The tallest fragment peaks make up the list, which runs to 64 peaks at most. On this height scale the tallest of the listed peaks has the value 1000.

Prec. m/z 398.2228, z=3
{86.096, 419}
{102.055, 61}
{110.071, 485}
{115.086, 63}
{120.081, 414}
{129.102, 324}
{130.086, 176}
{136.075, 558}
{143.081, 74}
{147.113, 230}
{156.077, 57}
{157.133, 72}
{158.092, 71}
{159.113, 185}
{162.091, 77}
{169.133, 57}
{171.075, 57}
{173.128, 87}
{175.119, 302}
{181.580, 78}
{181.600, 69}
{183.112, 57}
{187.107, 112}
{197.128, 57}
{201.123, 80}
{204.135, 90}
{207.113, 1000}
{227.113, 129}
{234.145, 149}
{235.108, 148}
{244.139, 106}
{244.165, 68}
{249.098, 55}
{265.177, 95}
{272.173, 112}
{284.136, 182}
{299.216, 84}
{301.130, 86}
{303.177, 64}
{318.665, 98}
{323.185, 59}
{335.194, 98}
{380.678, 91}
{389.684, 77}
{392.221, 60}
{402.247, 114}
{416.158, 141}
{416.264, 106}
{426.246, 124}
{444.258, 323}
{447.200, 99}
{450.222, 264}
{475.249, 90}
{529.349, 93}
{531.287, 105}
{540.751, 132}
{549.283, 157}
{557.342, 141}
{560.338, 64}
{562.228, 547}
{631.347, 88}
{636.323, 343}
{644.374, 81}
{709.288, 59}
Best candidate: SRVTISVDTSK 0.99
Modified residues: none | Chemical formula: C49H89N15O19 | Monoisotopic mass: 1191.6459 Da | Mass error: +0.5 ppm | Stretches of unproven order: S1-R2, V3-T4
Annotation:
* 86.096 = immonium L/I
* 636.323 = y6+
* 129.102 = y1-H2O+
* 444.258 = b4+
* 450.222 = y4+
* 147.113 = y1+
* 130.086 = y1-NH3+
* 234.145 = y2+
* 557.342 = b5+
* 227.113 = b2-NH3+
* 426.246 = b4-H2O+
* 416.264 = a4+
* 244.139 = b2+
* 318.665 = y6++
* 335.194 = y3+
* 529.349 = a5+
* 644.374 = b6+
* 392.221 = prec-H2O+++

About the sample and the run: Taxon: Homo sapiens. Sample conditions: material: sural nerve tissue, fresh frozen; extract: RIPA buffer then 8 M urea, Bullet Blender; dose: 10000 µg tissue. Digest: trypsin. Peptides were fragmented with HCD and the spectra were recorded on Orbitrap Eclipse.